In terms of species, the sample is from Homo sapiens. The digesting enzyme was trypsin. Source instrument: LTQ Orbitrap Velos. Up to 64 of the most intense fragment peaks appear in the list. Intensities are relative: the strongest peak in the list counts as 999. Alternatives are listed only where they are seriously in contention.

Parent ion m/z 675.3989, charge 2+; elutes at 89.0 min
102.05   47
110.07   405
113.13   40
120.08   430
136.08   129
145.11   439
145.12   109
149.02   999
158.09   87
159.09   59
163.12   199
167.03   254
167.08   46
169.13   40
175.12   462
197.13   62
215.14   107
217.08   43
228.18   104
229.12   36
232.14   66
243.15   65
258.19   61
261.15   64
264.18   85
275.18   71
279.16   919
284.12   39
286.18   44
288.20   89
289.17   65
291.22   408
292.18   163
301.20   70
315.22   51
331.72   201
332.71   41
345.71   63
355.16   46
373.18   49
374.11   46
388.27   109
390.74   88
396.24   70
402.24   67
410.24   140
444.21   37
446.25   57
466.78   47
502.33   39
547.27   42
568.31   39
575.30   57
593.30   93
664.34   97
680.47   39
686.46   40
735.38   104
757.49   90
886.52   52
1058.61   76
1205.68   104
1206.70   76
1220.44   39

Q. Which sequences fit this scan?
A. (itraq4)-FATEAAITILR
P(correct): 99%

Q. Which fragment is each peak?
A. 175.12 [y1]; 288.20 [y2]; 502.33 [y4]; 686.46 [y6]; 757.49 [y7]; 886.52 [y8]; 1058.61 [y10]; 292.18 [b1]; 593.30 [b4]; 664.34 [b5]; 735.38 [b6]; 158.09 [y1-NH3]; 446.25 [b3-H2O]; 575.30 [b4-H2O]; 264.18 [a1]; 286.18 [int AIT]; 102.05 [imm(E)]; 120.08 [imm(F)]

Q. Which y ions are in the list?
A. y1, y2, y4, y6, y7, y8 and y10.